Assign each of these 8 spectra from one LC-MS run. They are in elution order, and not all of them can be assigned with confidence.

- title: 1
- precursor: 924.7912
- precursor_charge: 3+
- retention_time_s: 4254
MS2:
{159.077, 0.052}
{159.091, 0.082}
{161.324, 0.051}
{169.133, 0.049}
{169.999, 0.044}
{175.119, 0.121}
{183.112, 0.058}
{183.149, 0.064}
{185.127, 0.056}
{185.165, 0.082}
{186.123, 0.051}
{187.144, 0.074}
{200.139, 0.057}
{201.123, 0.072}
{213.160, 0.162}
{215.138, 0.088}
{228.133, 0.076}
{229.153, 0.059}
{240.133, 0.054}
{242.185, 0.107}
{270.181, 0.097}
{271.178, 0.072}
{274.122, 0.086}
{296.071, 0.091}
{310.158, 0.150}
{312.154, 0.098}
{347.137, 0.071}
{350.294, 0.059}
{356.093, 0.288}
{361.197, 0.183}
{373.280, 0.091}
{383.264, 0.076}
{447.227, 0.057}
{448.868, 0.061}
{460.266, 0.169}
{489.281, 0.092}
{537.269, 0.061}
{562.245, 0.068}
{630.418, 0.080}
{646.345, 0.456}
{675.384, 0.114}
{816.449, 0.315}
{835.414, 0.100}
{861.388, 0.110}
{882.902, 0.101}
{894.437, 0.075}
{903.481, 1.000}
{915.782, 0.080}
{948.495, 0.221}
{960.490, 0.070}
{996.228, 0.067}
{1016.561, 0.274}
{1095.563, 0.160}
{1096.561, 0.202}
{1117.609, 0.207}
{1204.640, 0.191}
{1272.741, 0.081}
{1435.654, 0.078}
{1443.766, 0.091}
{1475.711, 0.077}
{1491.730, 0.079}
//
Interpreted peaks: 175.119 y(1) +R, 361.197 y(2) +W, 460.266 y(3) +V, 646.345 y(4) +W, 816.449 y(6) +GI, 903.481 y(7) +S, 1016.561 y(8) +I, 1117.609 y(9) +T, 1204.640 y(10) +S, 200.139 b(2) +KA, 271.178 b(3) +A, 489.281 b(5) +FA, 675.384 b(7) +SV, 835.414 b(8) +C(+57.02), 948.495 b(9) +L, 1095.563 b(10) +F, 183.112 b(2)-NH3, 1435.654 b(14)-H2O, 159.077 internal AS, 187.144 internal TI-CO, 201.123 internal IS, 215.138 internal TI, 274.122 internal C(+57.02)L, 347.137 internal SVC(+57.02), 159.091 immonium W, 1096.561 b(10) M+1
Match: KAAFASVC(+57.02)LFGEDGNSTISGIWVWR selected as M+1, fairly confident; else KAAFASVC(+57.02)LFGEDGN(+0.98)STISGIWVWR, doubtful
Explained intensity: 61%; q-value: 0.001; Residues the ladder does not order: K1-A2, F4-A5, S6-V7, G11-N15, G20-I21

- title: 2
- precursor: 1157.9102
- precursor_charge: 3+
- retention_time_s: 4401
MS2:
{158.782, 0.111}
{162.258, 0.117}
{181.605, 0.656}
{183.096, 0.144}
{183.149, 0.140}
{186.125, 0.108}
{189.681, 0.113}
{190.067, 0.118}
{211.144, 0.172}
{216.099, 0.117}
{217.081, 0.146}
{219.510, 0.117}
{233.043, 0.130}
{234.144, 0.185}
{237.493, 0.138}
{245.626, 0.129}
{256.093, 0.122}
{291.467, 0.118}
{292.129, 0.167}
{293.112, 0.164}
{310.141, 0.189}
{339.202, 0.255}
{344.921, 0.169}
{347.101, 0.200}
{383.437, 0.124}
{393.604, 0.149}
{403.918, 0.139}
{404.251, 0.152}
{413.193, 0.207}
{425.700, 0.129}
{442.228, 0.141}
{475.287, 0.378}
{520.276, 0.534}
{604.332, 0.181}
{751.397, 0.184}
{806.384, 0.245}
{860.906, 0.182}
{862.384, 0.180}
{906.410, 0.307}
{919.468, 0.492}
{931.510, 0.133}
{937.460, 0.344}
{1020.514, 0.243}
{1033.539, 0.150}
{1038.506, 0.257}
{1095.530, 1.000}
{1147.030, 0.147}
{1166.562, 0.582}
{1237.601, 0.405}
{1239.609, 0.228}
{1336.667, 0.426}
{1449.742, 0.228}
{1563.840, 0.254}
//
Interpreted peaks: 234.144 y(2) +SK, 404.251 y(4) +GI, 475.287 y(5) +A, 604.332 y(6) +E, 751.397 y(7) +F, 937.460 y(9) +GE, 1038.506 y(10) +T, 1095.530 y(11) +G, 1166.562 y(12) +A, 1237.601 y(13) +A, 1336.667 y(14) +V, 1449.742 y(15) +I, 806.384 b(6), 919.468 b(7) +I, 1020.514 b(8) +T, 216.099 internal SQ, 347.101 internal ADC(+57.02)
Match: DFIK(+57.02)NMITGTSQADC(+57.02)AVLIVAAGTGEFEAGISK, doubtful; else (+57.02)-DFIKNMITGTSQADC(+57.02)AVLIVAAGTGEFEAGISK, doubtful

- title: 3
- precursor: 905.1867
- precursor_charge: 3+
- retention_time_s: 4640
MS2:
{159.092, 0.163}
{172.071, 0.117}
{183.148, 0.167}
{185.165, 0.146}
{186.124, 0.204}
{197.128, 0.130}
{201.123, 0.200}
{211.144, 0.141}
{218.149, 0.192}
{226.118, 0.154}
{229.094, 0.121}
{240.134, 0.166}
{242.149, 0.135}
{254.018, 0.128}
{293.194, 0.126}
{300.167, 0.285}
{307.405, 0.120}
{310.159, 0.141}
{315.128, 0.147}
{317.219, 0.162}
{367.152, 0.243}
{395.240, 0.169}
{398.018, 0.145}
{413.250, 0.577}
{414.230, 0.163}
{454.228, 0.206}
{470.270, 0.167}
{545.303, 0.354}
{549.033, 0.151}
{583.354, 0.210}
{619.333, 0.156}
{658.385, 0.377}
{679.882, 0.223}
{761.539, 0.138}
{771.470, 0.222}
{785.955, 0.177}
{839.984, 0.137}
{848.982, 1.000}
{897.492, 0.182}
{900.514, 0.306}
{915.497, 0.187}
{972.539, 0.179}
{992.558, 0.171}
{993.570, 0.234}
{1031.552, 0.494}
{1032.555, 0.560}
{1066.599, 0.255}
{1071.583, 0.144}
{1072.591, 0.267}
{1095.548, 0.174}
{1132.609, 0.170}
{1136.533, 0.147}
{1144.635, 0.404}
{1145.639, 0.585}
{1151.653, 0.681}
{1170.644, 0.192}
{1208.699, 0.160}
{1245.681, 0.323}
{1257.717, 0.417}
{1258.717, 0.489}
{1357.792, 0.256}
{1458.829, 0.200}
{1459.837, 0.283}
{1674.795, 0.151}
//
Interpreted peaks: 218.149 y(2) +AK, 317.219 y(3) +V, 545.303 y(5) +NN, 658.385 y(6) +I, 771.470 y(7) +L, 900.514 y(8) +E, 1031.552 y(9) +M, 1144.635 y(10) +I, 1257.717 y(11) +L, 992.558 y(20)++, 172.071 b(2) +(+57.02)-GG, 300.167 b(3) +K, 413.250 b(4) +I, 470.270 b(5) +G, 583.354 b(6) +L, 915.497 b(10), 1071.583 b(12) +GV, 201.123 y(2)-NH3, 414.230 y(4)-NH3, 395.240 b(4)-H2O, 897.492 b(10)-H2O, 1032.555 y(9) M+1, 1258.717 y(11) M+1
Match: (+57.02)-GGKIGLFGGAGVGKTVLIMELINNVAK, leaning

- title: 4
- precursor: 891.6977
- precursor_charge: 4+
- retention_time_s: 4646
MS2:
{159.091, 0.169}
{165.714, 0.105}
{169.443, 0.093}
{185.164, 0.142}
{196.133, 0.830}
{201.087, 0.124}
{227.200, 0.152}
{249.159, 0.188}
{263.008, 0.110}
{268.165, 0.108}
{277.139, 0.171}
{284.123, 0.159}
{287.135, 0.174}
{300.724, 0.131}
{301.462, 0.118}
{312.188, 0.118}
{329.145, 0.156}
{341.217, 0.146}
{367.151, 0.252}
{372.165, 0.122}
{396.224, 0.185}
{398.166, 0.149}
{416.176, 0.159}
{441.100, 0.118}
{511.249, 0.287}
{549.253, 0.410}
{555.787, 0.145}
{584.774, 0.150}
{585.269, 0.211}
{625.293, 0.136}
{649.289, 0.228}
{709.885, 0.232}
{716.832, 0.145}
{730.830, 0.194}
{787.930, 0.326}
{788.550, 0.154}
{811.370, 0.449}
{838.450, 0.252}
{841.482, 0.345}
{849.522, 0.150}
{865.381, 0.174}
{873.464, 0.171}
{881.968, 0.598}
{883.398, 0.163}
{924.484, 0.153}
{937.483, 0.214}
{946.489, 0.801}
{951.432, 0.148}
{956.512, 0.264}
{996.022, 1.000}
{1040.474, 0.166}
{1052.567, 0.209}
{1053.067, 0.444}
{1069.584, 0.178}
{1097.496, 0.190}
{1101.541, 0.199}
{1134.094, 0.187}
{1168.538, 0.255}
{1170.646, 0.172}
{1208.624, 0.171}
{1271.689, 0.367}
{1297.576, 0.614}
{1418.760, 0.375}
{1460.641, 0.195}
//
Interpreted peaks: 841.482 y(7), 956.512 y(8) +D, 1170.646 y(10) +TI, 1271.689 y(11) +T, 1418.760 y(12) +F, 709.885 y(12)++, 787.930 y(14)++ +GV, 838.450 y(15)++ +T, 881.968 y(16)++ +S, 946.489 y(17)++ +E, 996.022 y(18)++ +V, 1052.567 y(19)++ +I, 1134.094 y(20)++ +Y, 284.123 b(3) +DPA, 398.166 b(4) +N, 511.249 b(5) +I, 625.293 b(6) +N, 811.370 b(7) +W, 1040.474 b(10) +ASA, 1097.496 b(11) +G, 1168.538 b(12) +A, 1297.576 b(13) +E, 1460.641 b(14) +Y, 937.483 y(17)-H2O++, 865.381 b(8)-NH3, 951.432 b(9)-H2O, 201.087 internal AE, 287.135 internal ASAG, 329.145 internal AGAE, 372.165 internal NWA, 396.224 internal PANI, 159.091 immonium W, 1053.067 y(19)++ M+1
Match: DPANINWASAGAEYIVESTGVFTTIDKASTH(+57.02)LK, doubtful; else DPANINWASAGAEYIVESTGVFTTIDK(+57.02)ASTHLK, doubtful; else PDANINWASAGAEYIVESTGVFTTIDK(+57.02)ASTHLK, doubtful

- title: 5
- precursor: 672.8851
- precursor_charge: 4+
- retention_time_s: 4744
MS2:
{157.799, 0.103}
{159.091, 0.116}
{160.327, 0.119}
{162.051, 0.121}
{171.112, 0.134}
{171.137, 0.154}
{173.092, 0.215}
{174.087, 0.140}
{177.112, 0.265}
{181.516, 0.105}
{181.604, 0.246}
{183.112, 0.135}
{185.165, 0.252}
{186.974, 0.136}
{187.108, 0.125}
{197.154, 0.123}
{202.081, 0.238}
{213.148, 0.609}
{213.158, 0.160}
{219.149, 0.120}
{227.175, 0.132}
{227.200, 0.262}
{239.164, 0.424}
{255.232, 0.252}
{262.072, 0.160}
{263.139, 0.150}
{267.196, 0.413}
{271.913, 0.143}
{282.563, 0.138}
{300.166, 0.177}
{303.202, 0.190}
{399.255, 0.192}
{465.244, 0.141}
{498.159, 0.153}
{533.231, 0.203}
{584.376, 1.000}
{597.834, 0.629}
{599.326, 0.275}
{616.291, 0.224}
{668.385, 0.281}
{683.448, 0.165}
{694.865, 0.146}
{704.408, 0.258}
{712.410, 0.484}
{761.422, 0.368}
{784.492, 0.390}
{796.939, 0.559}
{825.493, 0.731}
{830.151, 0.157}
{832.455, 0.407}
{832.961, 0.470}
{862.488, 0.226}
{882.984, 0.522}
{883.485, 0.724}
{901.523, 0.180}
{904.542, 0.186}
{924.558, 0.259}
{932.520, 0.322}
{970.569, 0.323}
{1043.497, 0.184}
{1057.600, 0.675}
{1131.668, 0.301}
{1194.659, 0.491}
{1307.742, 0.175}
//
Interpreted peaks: 303.202 y(3) +GVK, 584.376 y(6) +PAL, 683.448 y(7) +V, 784.492 y(8) +T, 970.569 y(9) +W, 1057.600 y(10) +S, 1194.659 y(11) +H, 597.834 y(11)++, 1307.742 y(12) +I, 761.422 y(14)++ +DV, 796.939 y(15)++ +A, 832.455 y(16)++ +A, 882.984 y(17)++ +T, 932.520 y(18)++ +V, 202.081 b(2) +NS, 599.326 b(5) +QIR, 300.166 b(5)++, 712.410 b(6) +I, 825.493 b(7) +L, 924.558 b(8) +V, 399.255 y(4)-NH3, 174.087 a(2), 668.385 precursor-H2O++++, 171.112 internal LG, 173.092 internal TA, 185.165 internal LV-CO, 213.158 internal LV, 227.175 internal IL, 465.244 internal DVIH, 159.091 immonium W, 832.961 y(16)++ M+1, 883.485 y(17)++ M+1
Match: NSQIRILVTAADVIHSWTVPALGVK, confident
Explained intensity: 63%; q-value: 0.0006; Residues the ladder does not order: N1-S2, Q3-R5, D12-V13, P20-L22, G23-K25

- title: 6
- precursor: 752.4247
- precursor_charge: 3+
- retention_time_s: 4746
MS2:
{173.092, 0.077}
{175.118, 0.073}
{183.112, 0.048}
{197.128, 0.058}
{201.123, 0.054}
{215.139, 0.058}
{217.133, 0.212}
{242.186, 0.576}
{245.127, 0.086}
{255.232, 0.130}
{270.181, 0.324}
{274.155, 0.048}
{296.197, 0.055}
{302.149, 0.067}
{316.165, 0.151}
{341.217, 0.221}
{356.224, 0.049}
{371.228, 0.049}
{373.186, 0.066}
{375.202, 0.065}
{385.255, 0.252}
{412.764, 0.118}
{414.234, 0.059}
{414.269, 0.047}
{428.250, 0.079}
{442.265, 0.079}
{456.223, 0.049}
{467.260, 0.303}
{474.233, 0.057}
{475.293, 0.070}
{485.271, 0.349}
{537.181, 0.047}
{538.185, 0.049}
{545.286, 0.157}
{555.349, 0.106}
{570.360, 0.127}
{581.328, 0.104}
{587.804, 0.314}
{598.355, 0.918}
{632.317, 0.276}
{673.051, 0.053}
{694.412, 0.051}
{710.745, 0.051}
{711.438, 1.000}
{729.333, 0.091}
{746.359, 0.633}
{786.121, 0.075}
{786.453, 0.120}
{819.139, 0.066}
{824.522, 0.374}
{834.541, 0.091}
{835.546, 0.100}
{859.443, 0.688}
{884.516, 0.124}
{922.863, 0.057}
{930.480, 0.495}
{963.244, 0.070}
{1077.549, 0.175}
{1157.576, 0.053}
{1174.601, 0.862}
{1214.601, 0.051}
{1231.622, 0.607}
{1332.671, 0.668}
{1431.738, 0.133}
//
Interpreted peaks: 175.118 y(1) +R, 385.255 y(3) +PL, 545.286 y(4) +C(+57.02), 632.317 y(5) +S, 746.359 y(6) +N, 859.443 y(7) +L, 930.480 y(8) +A, 1077.549 y(9) +F, 1174.601 y(10) +P, 587.804 y(10)++, 1231.622 y(11) +G, 1332.671 y(12) +T, 1431.738 y(13) +V, 270.181 b(2) +(+57.02)-VL, 341.217 b(3) +A, 428.250 b(4) +S, 485.271 b(5) +G, 598.355 b(6) +L, 711.438 b(7) +L, 824.522 b(8) +L, 729.333 y(6)-NH3, 1157.576 y(10)-NH3, 1214.601 y(11)-NH3, 467.260 b(5)-H2O, 242.186 a(2), 570.360 a(6), 183.112 internal VT-H2O, 201.123 internal VT, 217.133 internal PF-CO, 245.127 internal PF, 302.149 internal GPF, 316.165 internal PFA, 371.228 internal SGLL, 373.186 internal GPFA
Match: (+57.02)-VLASGLLLVTGPFALNSC(+57.02)PLR, tentative

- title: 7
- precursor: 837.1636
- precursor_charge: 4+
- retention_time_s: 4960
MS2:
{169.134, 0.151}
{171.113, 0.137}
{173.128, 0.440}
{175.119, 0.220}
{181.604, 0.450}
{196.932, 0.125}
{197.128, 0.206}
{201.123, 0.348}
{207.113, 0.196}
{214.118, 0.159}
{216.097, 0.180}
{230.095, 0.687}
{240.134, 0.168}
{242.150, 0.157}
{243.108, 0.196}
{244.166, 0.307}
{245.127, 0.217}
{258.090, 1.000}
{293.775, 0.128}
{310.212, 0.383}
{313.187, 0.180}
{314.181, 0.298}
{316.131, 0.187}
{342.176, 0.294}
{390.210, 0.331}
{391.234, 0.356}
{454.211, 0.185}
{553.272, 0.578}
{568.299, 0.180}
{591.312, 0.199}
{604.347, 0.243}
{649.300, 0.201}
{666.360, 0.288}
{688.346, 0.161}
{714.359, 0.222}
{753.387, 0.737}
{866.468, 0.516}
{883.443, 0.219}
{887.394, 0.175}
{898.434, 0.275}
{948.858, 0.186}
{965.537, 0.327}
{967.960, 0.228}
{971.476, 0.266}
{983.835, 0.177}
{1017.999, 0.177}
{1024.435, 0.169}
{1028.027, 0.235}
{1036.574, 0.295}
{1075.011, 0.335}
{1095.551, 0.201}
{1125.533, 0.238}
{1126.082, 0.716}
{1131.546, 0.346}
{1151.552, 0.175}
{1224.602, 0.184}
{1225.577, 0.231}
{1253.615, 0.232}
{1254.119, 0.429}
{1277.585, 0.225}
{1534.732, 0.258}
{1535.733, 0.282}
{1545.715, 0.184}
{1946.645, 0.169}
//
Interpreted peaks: 175.119 y(1) +R, 1151.552 y(9), 714.359 y(11)++ +YL, 553.272 y(13)+++ +MV, 967.960 y(15)++ +NY, 1075.011 y(17)++ +DV, 1131.546 y(18)++ +I, 1253.615 y(20)++ +PF, 243.108 b(3) +GAN, 342.176 b(4) +V, 314.181 a(4), 1254.119 y(20)++ M+1
Match: GANVVAVNDPFIDVNYMVYLFKFDSTH(+57.02)GR, doubtful; else GANVVAVNDPFIDVNYMVYLFK(+57.02)FDSTHGR, doubtful

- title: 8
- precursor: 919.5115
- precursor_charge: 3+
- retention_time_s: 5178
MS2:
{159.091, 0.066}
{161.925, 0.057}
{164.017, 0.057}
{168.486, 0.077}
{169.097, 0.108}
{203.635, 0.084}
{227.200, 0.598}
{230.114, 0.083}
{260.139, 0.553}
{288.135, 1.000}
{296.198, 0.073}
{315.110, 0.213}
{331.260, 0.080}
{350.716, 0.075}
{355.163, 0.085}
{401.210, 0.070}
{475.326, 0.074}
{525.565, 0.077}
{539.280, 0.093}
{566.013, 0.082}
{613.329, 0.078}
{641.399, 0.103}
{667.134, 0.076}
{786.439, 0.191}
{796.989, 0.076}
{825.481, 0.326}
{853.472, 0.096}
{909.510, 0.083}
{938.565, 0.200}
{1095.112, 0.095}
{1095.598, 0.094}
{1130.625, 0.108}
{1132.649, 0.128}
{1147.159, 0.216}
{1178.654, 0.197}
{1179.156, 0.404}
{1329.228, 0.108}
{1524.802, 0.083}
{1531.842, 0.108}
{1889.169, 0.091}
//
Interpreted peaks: 641.399 y(6), 825.481 y(8) +PS, 938.565 y(9) +L, 1132.649 y(10) +H(+57.02), 909.510 y(16)++, 1178.654 y(22)++, 288.135 b(2) +TW, 401.210 b(3) +L, 260.139 a(2), 169.097 internal PA, 296.198 internal PVV, 355.163 internal PAGE, 539.280 internal PAGEAL, 159.091 immonium W, 1179.156 y(22)++ M+1
Match: TWLPAGEALLQM(+15.99)IAIH(+57.02)LPSPVVAQK, tentative

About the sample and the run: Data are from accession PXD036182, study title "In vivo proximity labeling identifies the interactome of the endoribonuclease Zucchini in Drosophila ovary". The sample derives from Drosophila melanogaster. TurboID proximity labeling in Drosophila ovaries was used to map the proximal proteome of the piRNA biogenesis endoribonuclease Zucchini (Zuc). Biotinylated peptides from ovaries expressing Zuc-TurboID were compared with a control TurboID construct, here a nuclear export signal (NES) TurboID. Recorded for this sample: material: ovary; extract: streptavidin-enriched biotinylated peptides. Digest: trypsin. The fragmentation method was HCD, and the measurements were made on Orbitrap Eclipse.